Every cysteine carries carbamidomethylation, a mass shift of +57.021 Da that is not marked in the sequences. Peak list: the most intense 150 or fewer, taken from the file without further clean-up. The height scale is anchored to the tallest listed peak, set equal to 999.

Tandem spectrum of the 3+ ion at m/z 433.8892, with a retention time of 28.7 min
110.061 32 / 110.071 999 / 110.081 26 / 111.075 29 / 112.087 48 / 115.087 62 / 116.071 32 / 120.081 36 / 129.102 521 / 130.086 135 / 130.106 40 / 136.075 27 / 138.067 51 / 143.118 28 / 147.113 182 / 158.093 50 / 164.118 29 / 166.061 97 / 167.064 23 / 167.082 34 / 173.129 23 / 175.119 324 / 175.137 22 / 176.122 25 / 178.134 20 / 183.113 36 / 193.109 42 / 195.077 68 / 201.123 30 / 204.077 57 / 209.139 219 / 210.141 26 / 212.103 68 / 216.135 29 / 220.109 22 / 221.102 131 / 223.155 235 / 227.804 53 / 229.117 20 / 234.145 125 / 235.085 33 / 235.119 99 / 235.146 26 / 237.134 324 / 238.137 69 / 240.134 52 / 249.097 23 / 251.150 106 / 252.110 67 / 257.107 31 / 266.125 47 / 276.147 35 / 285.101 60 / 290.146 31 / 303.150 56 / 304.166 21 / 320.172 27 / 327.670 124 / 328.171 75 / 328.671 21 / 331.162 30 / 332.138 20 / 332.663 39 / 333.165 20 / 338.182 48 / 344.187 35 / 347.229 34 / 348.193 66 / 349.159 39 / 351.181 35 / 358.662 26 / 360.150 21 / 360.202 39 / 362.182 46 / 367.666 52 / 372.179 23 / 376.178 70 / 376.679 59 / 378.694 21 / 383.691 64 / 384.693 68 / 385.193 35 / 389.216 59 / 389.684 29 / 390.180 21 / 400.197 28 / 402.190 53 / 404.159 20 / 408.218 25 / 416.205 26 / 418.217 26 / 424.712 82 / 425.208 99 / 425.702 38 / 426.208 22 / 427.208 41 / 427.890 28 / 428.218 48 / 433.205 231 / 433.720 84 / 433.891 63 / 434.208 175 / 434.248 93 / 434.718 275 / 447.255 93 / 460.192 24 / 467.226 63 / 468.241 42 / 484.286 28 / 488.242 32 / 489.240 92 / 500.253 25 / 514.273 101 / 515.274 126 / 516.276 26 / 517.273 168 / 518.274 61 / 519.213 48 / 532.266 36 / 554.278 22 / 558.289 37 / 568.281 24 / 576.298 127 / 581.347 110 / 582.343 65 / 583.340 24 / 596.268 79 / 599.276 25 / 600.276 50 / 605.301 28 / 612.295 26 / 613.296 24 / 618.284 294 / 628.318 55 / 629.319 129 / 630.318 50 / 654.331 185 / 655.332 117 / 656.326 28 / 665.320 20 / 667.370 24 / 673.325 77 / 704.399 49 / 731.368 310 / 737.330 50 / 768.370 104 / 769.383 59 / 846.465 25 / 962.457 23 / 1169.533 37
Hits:
* HVTEEKEVNSK: very strong
Mods: none
Precursor error: -0.7 ppm
Matched intensity: 33%
Bonds covered: 9 of 10
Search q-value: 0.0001
Protein match: Ribonuclease H2 subunit B (Rnaseh2b, Q80ZV0)
Order not shown by the fragments: H1-V2
Assigned peaks: Imm-H at 110.071, Imm-H iso1 at 111.075, y1-H2O at 129.102, y1-NH3 at 130.086, y1-H2O iso1 at 130.106, y1 at 147.113, a2 at 209.139, a2 iso1 at 210.141, y2-H2O at 216.135, y2 at 234.145, y2 iso1 at 235.146, b2 at 237.134, b2 iso1 at 238.137, b3-H2O at 320.172, y3-NH3 at 331.162, b3 at 338.182, y6-NH3^2+ at 344.187, y3 at 348.193, y7-H2O^2+ at 408.218, b7^2+ at 427.208, parent-H2O^3+ at 427.890, parent-NH3^3+ at 428.218, parent^3+ at 433.891, y4 at 447.255, b4 at 467.226, y9^2+ at 532.266, y5-H2O at 558.289, b10-H2O^2+ at 568.281, y5 at 576.298, b5 at 596.268, y6 at 704.399

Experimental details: The sample under study is from Mus musculus. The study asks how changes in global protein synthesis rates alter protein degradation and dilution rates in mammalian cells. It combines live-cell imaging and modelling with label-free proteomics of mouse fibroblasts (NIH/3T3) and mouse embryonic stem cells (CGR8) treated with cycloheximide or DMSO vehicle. The peptides result from digestion with trypsin. Mass spectrometer: Orbitrap Exploris 480. Fragmentation method: HCD.